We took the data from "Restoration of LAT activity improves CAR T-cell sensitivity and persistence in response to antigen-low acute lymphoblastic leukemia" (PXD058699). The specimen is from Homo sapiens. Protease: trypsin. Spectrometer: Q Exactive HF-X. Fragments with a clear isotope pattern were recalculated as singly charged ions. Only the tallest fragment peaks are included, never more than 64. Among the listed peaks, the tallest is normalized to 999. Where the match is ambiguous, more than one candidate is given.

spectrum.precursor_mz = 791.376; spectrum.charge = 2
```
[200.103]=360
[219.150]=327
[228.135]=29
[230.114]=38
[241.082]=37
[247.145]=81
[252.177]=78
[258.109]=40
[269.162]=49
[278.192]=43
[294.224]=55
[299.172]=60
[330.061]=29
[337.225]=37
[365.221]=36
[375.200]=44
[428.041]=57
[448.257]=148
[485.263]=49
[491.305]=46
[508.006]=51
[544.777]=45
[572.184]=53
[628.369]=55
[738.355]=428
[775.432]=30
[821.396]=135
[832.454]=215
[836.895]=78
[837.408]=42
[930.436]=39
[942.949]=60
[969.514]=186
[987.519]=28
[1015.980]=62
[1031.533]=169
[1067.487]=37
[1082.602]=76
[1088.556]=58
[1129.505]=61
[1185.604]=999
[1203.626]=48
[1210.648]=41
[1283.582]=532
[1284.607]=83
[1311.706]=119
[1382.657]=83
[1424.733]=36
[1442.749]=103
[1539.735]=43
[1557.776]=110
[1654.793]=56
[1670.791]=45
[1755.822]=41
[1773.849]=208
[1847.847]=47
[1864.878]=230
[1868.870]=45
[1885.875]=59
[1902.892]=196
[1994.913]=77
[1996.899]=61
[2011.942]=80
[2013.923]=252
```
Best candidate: AQVPGPLT(+79.97)PEMEAR(+6.02)
Match confidence: firm, 99%
Other contenders: none
Monoisotopic mass: 1580.7365 Da; Share of listed intensity explained: 43%; Bond coverage: 5 of 13; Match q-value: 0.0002; Protein's organism: Homo sapiens
Fragment ions: 200.103 [b2], 228.135 [int QV], 252.177 [y2], 299.172 [b3], 365.221 [int PGPL], 544.777 [y10-H3PO4++], 738.355 [y6], 821.396 [y7-H3PO4], 1031.533 [y9-H3PO4], 1088.556 [y10-H3PO4], 1129.505 [y9], 1185.604 [y11-H3PO4], 1283.582 [y11], 1382.657 [y12]